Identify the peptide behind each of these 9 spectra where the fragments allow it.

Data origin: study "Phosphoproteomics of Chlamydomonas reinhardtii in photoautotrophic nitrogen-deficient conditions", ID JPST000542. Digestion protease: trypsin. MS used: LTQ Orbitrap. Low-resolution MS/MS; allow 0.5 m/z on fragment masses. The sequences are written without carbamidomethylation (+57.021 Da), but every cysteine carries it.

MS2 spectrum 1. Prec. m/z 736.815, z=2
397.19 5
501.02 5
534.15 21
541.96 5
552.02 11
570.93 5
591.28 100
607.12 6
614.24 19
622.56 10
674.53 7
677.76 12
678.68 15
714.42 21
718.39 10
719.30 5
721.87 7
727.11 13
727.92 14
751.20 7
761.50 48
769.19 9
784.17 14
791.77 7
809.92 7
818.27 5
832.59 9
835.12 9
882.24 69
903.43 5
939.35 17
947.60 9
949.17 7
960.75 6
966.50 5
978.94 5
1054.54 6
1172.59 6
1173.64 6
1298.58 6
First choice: (pyro)-QM(ox)S(ph)SGAAGLGPYVR
Est. probability: 65%
Runners-up: (pyro)-QM(ox)SS(ph)GAAGLGPYVR [35%]
The doubt is over which residue is modified.
Matched peaks under the best match:
397.19 5 n/a
501.02 5 n/a
534.15 21 y4
541.96 5 a5
552.02 11 b5-H2O
570.93 5 n/a
591.28 100 y5
607.12 6 n/a
614.24 19 b7-H3PO4
622.56 10 n/a
674.53 7 n/a
677.76 12 n/a
678.68 15 n/a
714.42 21 n/a
718.39 10 n/a
719.30 5 n/a
721.87 7 n/a
727.11 13 n/a
727.92 14 precursor-H2O(2+)
751.20 7 b8-H2O
761.50 48 y7
769.19 9 b8
784.17 14 b9-H3PO4
791.77 7 n/a
809.92 7 n/a
818.27 5 n/a
832.59 9 y8
835.12 9 n/a
882.24 69 b9
903.43 5 y9
939.35 17 b10
947.60 9 n/a
949.17 7 n/a
960.75 6 n/a
966.50 5 n/a
978.94 5 n/a
1054.54 6 n/a
1172.59 6 n/a
1173.64 6 n/a
1298.58 6 b13

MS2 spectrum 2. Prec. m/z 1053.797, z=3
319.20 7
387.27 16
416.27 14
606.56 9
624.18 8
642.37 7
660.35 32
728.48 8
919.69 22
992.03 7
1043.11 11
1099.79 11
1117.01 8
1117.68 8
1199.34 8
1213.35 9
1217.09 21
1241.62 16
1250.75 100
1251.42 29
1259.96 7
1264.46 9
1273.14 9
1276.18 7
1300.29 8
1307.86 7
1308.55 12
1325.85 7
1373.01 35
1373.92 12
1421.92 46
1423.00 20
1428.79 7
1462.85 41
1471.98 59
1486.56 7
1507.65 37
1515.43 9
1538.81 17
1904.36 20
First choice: GVETGSEPGLEY(ph)DADSEDELEELAQVVAK
Est. probability: 40%
Runners-up: GVETGSEPGLEYDADS(ph)EDELEELAQVVAK [20%]
The doubt is over which residue is modified.
Matched peaks under the best match:
319.20 7 n/a
387.27 16 b4
416.27 14 y4
606.56 9 n/a
624.18 8 n/a
642.37 7 b7-H2O
660.35 32 b7
728.48 8 y7
919.69 22 n/a
992.03 7 n/a
1043.11 11 n/a
1099.79 11 y10
1117.01 8 y19(2+)
1117.68 8 n/a
1199.34 8 n/a
1213.35 9 n/a
1217.09 21 n/a
1241.62 16 y22-H2O(2+)
1250.75 100 y22(2+)
1251.42 29 n/a
1259.96 7 n/a
1264.46 9 b23-H2O(2+) or b23-NH3(2+)
1273.14 9 b23(2+)
1276.18 7 n/a
1300.29 8 n/a
1307.86 7 n/a
1308.55 12 b24(2+)
1325.85 7 y12-H2O
1373.01 35 b25(2+)
1373.92 12 n/a
1421.92 46 b26(2+)
1423.00 20 n/a
1428.79 7 y26-H2O(2+)
1462.85 41 b27-H2O(2+)
1471.98 59 b27(2+)
1486.56 7 n/a
1507.65 37 n/a
1515.43 9 n/a
1538.81 17 n/a
1904.36 20 n/a

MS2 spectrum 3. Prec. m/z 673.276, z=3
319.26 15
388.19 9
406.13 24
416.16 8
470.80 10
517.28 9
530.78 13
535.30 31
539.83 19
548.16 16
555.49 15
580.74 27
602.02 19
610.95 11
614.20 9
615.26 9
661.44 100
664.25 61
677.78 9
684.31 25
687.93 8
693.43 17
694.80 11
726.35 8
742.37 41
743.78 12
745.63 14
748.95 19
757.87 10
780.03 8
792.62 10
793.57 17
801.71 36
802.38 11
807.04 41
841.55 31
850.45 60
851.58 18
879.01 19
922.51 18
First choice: GSTAVLS(ph)KSS(ph)FEEESGSR
Est. probability: 35%
Runners-up: GSTAVLS(ph)KS(ph)SFEEESGSR [35%]; GSTAVLSKS(ph)S(ph)FEEESGSR [30%]
The doubt is over which residue is modified.
Matched peaks under the best match:
319.26 15 y3
388.19 9 n/a
406.13 24 y4
416.16 8 b5
470.80 10 y8(2+)
517.28 9 y5-H2O
530.78 13 b10-H2O(2+)
535.30 31 y5
539.83 19 b10(2+)
548.16 16 n/a
555.49 15 n/a
580.74 27 n/a
602.02 19 n/a
610.95 11 n/a
614.20 9 n/a
615.26 9 n/a
661.44 100 n/a
664.25 61 y6
677.78 9 b12(2+)
684.31 25 n/a
687.93 8 n/a
693.43 17 b13-H3PO4(2+)
694.80 11 n/a
726.35 8 b8-H3PO4
742.37 41 b13(2+)
743.78 12 n/a
745.63 14 y12(2+)
748.95 19 n/a
757.87 10 b14-H3PO4(2+)
780.03 8 n/a
792.62 10 n/a
793.57 17 y7 or y13-NH3(2+)
801.71 36 y13(2+) or b15-H3PO4(2+)
802.38 11 n/a
807.04 41 b14(2+)
841.55 31 b15-H2O(2+)
850.45 60 b15(2+)
851.58 18 n/a
879.01 19 b16(2+)
922.51 18 b17(2+) or y8-H2O

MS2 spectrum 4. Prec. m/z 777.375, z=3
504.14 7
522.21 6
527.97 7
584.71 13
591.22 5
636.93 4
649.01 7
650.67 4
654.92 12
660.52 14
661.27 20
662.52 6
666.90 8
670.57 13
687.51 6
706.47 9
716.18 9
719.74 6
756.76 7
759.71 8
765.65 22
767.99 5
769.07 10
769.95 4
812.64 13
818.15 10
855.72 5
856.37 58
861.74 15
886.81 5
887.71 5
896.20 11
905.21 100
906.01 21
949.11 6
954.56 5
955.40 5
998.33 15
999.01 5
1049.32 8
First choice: YATSVSSGS(ph)AGDLNRPLAAGSLR
Est. probability: 70%
Runners-up: YATSVSS(ph)GSAGDLNRPLAAGSLR [10%]; YATSVSSGSAGDLNRPLAAGS(ph)LR [5%]
The doubt is over which residue is modified.
Matched peaks under the best match:
504.14 7 n/a
522.21 6 b5
527.97 7 y10(2+)
584.71 13 y11(2+)
591.22 5 b6-H2O
636.93 4 n/a
649.01 7 n/a
650.67 4 n/a
654.92 12 n/a
660.52 14 n/a
661.27 20 n/a
662.52 6 n/a
666.90 8 n/a
670.57 13 y13(2+)
687.51 6 y7
706.47 9 n/a
716.18 9 n/a
719.74 6 n/a
756.76 7 n/a
759.71 8 n/a
765.65 22 n/a
767.99 5 n/a
769.07 10 y16-H3PO4(2+)
769.95 4 n/a
812.64 13 y17-H3PO4(2+)
818.15 10 y16(2+)
855.72 5 n/a
856.37 58 y18-H3PO4(2+)
861.74 15 y17(2+)
886.81 5 n/a
887.71 5 n/a
896.20 11 n/a
905.21 100 y18(2+)
906.01 21 n/a
949.11 6 y20-H3PO4(2+)
954.56 5 y19(2+)
955.40 5 n/a
998.33 15 y20(2+)
999.01 5 n/a
1049.32 8 n/a

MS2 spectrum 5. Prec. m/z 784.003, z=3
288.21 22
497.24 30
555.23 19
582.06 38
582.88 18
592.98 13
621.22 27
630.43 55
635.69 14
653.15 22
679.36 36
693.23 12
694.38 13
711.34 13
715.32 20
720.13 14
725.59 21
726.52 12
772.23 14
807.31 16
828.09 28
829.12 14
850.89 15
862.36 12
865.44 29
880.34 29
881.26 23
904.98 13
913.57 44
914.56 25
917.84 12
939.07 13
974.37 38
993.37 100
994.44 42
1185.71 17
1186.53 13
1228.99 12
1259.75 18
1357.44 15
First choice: SM(ox)AADVM(ox)AALPS(ph)DEEVFADLR
Est. probability: 90%
Residues whose order the peaks leave open: S1-L10, P11-V16, L20-R21
Matched peaks:
288.21 22 y2
497.24 30 b10(2+)
555.23 19 n/a
582.06 38 y10-H3PO4(2+)
582.88 18 n/a
592.98 13 n/a
621.22 27 y5
630.43 55 y11-H3PO4(2+) or y10(2+)
635.69 14 n/a
653.15 22 n/a
679.36 36 y11(2+)
693.23 12 n/a
694.38 13 n/a
711.34 13 n/a
715.32 20 n/a
720.13 14 b7-H2O or y6
725.59 21 n/a
726.52 12 n/a
772.23 14 n/a
807.31 16 n/a
828.09 28 n/a
829.12 14 n/a
850.89 15 n/a
862.36 12 b9-H2O
865.44 29 b16(2+)
880.34 29 b9 or y15(2+)
881.26 23 n/a
904.98 13 n/a
913.57 44 n/a
914.56 25 n/a
917.84 12 n/a
939.07 13 b17(2+)
974.37 38 b18(2+)
993.37 100 b10
994.44 42 b10 M+1
1185.71 17 n/a
1186.53 13 n/a
1228.99 12 n/a
1259.75 18 n/a
1357.44 15 y11

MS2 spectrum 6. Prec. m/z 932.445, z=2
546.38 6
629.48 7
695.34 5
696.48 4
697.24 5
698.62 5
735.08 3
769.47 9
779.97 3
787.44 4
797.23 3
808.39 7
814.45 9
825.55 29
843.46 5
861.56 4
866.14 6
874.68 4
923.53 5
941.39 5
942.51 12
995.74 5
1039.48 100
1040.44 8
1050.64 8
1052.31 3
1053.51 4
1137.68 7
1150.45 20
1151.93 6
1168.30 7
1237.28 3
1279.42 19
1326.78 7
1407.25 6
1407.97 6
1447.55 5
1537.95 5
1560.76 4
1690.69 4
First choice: AAALLQQEPGAST(ph)ELER
Est. probability: 75%
Runners-up: AAALLQQEPGAS(ph)TELER [25%]
The doubt is over which residue is modified.
Matched peaks under the best match:
546.38 6 y4
629.48 7 y5-H3PO4
695.34 5 n/a
696.48 4 b7
697.24 5 n/a
698.62 5 n/a
735.08 3 n/a
769.47 9 y13(2+)
779.97 3 n/a
787.44 4 y7-H3PO4
797.23 3 n/a
808.39 7 n/a
814.45 9 y6
825.55 29 b8
843.46 5 n/a
861.56 4 y15(2+)
866.14 6 n/a
874.68 4 n/a
923.53 5 precursor-H2O(2+)
941.39 5 n/a
942.51 12 y8
995.74 5 n/a
1039.48 100 y9
1040.44 8 y9 M+1
1050.64 8 b11
1052.31 3 n/a
1053.51 4 n/a
1137.68 7 b12
1150.45 20 y10-H2O
1151.93 6 n/a
1168.30 7 n/a
1237.28 3 n/a
1279.42 19 n/a
1326.78 7 y12-H3PO4
1407.25 6 n/a
1407.97 6 n/a
1447.55 5 n/a
1537.95 5 n/a
1560.76 4 b15
1690.69 4 n/a

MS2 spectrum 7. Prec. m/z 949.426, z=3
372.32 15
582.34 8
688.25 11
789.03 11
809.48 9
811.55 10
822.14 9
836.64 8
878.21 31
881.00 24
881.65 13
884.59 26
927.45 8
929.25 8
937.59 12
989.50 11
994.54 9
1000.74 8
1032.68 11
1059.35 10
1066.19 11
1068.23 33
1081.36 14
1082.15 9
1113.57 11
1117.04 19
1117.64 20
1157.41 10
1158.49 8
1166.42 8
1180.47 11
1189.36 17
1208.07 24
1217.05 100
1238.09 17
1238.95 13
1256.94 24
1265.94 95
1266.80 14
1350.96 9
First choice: TSQPTVASGS(ph)ISHQDLYSGST(ph)PLPAGK
Est. probability: 20%
Runners-up: TSQPTVAS(ph)GSISHQDLYSGST(ph)PLPAGK [20%]; TSQPTVASGSIS(ph)HQDLYSGST(ph)PLPAGK [15%]; TSQPTVASGS(ph)ISHQDLYSGS(ph)TPLPAGK [10%]
The doubt is over which residue is modified.
Matched peaks under the best match:
372.32 15 y4
582.34 8 y6
688.25 11 n/a
789.03 11 b15(2+)
809.48 9 y9-H3PO4
811.55 10 n/a
822.14 9 n/a
836.64 8 b16-H2O(2+)
878.21 31 b17-H3PO4(2+)
881.00 24 n/a
881.65 13 n/a
884.59 26 n/a
927.45 8 n/a
929.25 8 n/a
937.59 12 n/a
989.50 11 n/a
994.54 9 y10
1000.74 8 n/a
1032.68 11 y20-H3PO4(2+)
1059.35 10 n/a
1066.19 11 n/a
1068.23 33 y21-H3PO4(2+)
1081.36 14 y20(2+) or a11
1082.15 9 n/a
1113.57 11 n/a
1117.04 19 y21(2+)
1117.64 20 n/a
1157.41 10 y11
1158.49 8 y11 M+1
1166.42 8 y22(2+)
1180.47 11 n/a
1189.36 17 b23-H3PO4(2+)
1208.07 24 y23-H2O(2+)
1217.05 100 y23(2+)
1238.09 17 n/a
1238.95 13 n/a
1256.94 24 n/a
1265.94 95 y24(2+)
1266.80 14 n/a
1350.96 9 b26(2+)

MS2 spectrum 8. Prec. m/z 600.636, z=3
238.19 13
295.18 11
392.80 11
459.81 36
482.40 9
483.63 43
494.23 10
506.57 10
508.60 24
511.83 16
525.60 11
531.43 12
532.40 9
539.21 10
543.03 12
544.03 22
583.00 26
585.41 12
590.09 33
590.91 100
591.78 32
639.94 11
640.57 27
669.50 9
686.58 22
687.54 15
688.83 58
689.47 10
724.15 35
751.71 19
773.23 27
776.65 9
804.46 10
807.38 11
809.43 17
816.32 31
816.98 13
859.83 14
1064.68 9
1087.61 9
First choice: APSPAPSKPLS(ph)PSGDALK
Est. probability: 98%
Residues whose order the peaks leave open: A1-P2, P4-A5, P6-K8, P9-P12, S13-K18
Matched peaks:
238.19 13 b3-H2O
295.18 11 n/a
392.80 11 n/a
459.81 36 y13(3+)
482.40 9 n/a
483.63 43 n/a
494.23 10 n/a
506.57 10 n/a
508.60 24 b11-H3PO4(2+)
511.83 16 n/a
525.60 11 n/a
531.43 12 n/a
532.40 9 n/a
539.21 10 n/a
543.03 12 n/a
544.03 22 n/a
583.00 26 n/a
585.41 12 n/a
590.09 33 y6
590.91 100 n/a
591.78 32 n/a
639.94 11 n/a
640.57 27 y12(2+) or b13-H2O(2+)
669.50 9 n/a
686.58 22 b15-H3PO4(2+)
687.54 15 n/a
688.83 58 y13(2+)
689.47 10 n/a
724.15 35 y14(2+) or y15-H3PO4(2+)
751.71 19 n/a
773.23 27 y15(2+)
776.65 9 n/a
804.46 10 n/a
807.38 11 n/a
809.43 17 n/a
816.32 31 y16(2+)
816.98 13 n/a
859.83 14 n/a
1064.68 9 y10
1087.61 9 n/a

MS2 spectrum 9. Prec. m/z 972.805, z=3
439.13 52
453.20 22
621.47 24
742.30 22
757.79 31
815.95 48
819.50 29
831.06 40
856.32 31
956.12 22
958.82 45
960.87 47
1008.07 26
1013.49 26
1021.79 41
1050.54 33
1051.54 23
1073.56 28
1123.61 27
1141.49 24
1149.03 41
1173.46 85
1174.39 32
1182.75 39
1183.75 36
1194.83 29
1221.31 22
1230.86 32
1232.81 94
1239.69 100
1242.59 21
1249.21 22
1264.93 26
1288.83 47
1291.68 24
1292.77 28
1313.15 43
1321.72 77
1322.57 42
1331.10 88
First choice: NAAPVPAPGVLSAM(ox)PQLIATNS(ph)PLAS(ph)PR
Est. probability: 75%
Runners-up: NAAPVPAPGVLSAM(ox)PQLIAT(ph)NSPLAS(ph)PR [10%]
The doubt is over which residue is modified.
Matched peaks under the best match:
439.13 52 y3
453.20 22 b5
621.47 24 b7
742.30 22 n/a
757.79 31 n/a
815.95 48 b17(2+)
819.50 29 n/a
831.06 40 n/a
856.32 31 n/a
956.12 22 n/a
958.82 45 b20(2+)
960.87 47 n/a
1008.07 26 n/a
1013.49 26 n/a
1021.79 41 y18(2+)
1050.54 33 n/a
1051.54 23 n/a
1073.56 28 n/a
1123.61 27 n/a
1141.49 24 n/a
1149.03 41 y21(2+)
1173.46 85 y10
1174.39 32 y10 M+1
1182.75 39 n/a
1183.75 36 n/a
1194.83 29 n/a
1221.31 22 n/a
1230.86 32 b25-H2O(2+)
1232.81 94 y23(2+)
1239.69 100 b25(2+)
1242.59 21 n/a
1249.21 22 n/a
1264.93 26 n/a
1288.83 47 n/a
1291.68 24 n/a
1292.77 28 b14
1313.15 43 n/a
1321.72 77 n/a
1322.57 42 n/a
1331.10 88 y25(2+)